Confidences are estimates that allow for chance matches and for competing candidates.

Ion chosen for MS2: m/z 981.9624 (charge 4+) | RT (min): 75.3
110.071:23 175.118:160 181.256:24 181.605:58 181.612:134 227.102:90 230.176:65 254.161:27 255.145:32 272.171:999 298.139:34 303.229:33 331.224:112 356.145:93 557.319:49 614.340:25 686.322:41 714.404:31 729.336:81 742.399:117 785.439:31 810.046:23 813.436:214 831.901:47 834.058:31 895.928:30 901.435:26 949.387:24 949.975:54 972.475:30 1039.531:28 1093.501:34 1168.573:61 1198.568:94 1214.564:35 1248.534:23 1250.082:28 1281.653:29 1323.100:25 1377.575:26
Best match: [TMT6plex]-TPEGQAPEEIIMDQHEEIEAVEPEASAEQVDPR with a sodium ion in place of a proton (+21.982 Da); the site is not settled (confidence 90%)
Fragment matches:
110.071 23 imm(H)
175.118 160 y1
181.256 24 n/a
181.605 58 n/a
181.612 134 n/a
227.102 90 internal PE
230.176 65 n/a
254.161 27 y2-H2O
255.145 32 y2-NH3
272.171 999 y2
298.139 34 internal APE
303.229 33 a1
331.224 112 b1
356.145 93 internal PEE
557.319 49 b3
614.340 25 b4
686.322 41 n/a
714.404 31 a5
729.336 81 n/a
742.399 117 b5
785.439 31 a6
810.046 23 n/a
813.436 214 b6
831.901 47 n/a
834.058 31 n/a
895.928 30 n/a
901.435 26 y8
949.387 24 n/a
949.975 54 n/a
972.475 30 y9
1039.531 28 b8
1093.501 34 b17++
1168.573 61 b9
1198.568 94 y11
1214.564 35 b19++
1248.534 23 n/a
1250.082 28 b20++
1281.653 29 b10
1323.100 25 n/a
1377.575 26 n/a

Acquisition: The sample comes from Escherichia coli. Digested with trypsin. The measurements used Orbitrap Fusion as the mass spectrometer and HCD for fragmentation.